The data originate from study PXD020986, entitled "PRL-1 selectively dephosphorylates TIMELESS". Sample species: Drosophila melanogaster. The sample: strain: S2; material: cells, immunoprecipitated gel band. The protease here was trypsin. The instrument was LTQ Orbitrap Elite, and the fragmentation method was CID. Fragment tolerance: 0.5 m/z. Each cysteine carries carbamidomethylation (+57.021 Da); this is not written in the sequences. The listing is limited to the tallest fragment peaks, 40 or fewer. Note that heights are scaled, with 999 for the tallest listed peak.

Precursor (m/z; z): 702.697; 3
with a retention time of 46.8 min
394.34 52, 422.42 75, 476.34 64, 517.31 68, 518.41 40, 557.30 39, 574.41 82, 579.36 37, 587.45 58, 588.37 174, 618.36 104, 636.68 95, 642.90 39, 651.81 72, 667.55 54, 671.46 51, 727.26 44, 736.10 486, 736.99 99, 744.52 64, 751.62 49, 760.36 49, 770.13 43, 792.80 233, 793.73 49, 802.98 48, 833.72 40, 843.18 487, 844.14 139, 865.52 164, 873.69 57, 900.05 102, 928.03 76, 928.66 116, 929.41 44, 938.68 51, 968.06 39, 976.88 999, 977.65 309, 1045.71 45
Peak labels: {"y5": 517.31, "y6": 588.37, "y8": 744.52, "y9": 873.69, "y11": 1045.71, "y12²⁺": 587.45, "y15²⁺": 736.10, "y16²⁺": 792.80, "y17²⁺": 843.18, "y19²⁺": 928.03, "y20²⁺": 976.88, "b5": 422.42, "b7": 636.68, "b7-H2O": 618.36}
Match: GPPGITLPAEKGDEGVAGLDGR (prob. 0.99)
Modifications: none; Molecular formula: C90H148N26O32; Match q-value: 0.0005; Protein match: Viking, isoform A (vkg, Q9VMV5); Protein positions: 1248-1269; Organism: Drosophila melanogaster; Precursor neutral mass: 2105.069 Da